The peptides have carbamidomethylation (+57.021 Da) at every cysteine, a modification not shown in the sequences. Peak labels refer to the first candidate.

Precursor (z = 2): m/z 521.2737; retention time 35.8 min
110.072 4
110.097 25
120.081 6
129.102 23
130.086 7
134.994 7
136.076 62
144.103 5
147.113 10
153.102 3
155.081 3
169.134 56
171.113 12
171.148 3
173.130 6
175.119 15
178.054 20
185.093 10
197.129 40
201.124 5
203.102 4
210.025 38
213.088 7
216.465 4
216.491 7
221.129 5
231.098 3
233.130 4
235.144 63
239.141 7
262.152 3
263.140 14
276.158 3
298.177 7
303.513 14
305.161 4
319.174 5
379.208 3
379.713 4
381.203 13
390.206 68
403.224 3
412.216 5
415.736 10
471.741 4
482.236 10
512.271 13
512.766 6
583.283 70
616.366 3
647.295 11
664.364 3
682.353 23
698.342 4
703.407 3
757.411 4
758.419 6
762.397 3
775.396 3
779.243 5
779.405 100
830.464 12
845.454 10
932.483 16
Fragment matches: 175.12 -> y(1) +R | 262.15 -> y(2) +S | 319.17 -> y(3) +G | 482.24 -> y(4) +Y | 583.28 -> y(5) +T | 682.35 -> y(6) +V | 779.41 -> y(7) +P | 390.21 -> y(7)^2+ | 471.74 -> y(8)^2+ +Y | 263.14 -> b(2) +VY | 381.20 -> y(7)-H2O^2+ | 235.14 -> a(2) | 512.27 -> precursor-H2O^2+ | 169.13 -> internal PV-CO | 173.13 -> internal VT-CO | 197.13 -> internal PV | 201.12 -> internal VT | 298.18 -> internal PVT | 136.08 -> immonium Y
Sequence: VYPVTYGSR [0.99]
Calculated monoisotopic mass: 1040.5291 Da; Precursor mass error: +3.6 ppm; Protein match: DNA-directed RNA polymerase subunit beta' (rpoC, A0ABT6T964); Residues: 1001-1009; Neutral mass: 1040.533 Da

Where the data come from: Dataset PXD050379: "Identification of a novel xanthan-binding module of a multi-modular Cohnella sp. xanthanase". This one is from Cohnella sp. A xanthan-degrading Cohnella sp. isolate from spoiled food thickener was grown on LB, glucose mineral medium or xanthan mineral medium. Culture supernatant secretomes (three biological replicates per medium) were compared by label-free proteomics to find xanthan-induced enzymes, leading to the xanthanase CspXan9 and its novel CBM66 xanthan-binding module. Conditions of this sample: strain: 56 VKM B-36720; genome: JAZDQE000000000; material: culture supernatant (secretome); extract: in-gel tryptic digest. The protease used was trypsin. MS instrument: Q Exactive HF | fragmentation: HCD.